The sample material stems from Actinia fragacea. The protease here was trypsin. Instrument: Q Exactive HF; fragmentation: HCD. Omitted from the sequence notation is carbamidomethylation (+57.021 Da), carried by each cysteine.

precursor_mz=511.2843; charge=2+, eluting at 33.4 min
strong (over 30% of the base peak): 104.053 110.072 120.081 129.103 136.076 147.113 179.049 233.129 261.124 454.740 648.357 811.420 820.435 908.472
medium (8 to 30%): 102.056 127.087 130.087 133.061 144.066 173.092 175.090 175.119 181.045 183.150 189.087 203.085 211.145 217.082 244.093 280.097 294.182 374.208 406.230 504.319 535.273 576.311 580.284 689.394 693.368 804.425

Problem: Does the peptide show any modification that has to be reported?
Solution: None to report.

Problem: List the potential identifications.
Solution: IPYLETSAK
How sure: 99%
Runners-up: none

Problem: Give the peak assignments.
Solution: {"102.056": "immonium E", "129.103": "y1-H2O", "130.087": "y1-NH3", "136.076": "immonium Y", "147.113": "y1", "183.150": "a2", "189.087": "internal-TS", "211.145": "b2", "233.129": "internal-PY-CO", "261.124": "internal-PY", "374.208": "b3", "406.230": "y4", "454.740": "y8²⁺", "535.273": "y5", "648.357": "y6", "811.420": "y7", "908.472": "y8"}

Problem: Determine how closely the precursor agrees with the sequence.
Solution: The calculated value is m/z 511.2819, and the resulting error is +4.8 ppm.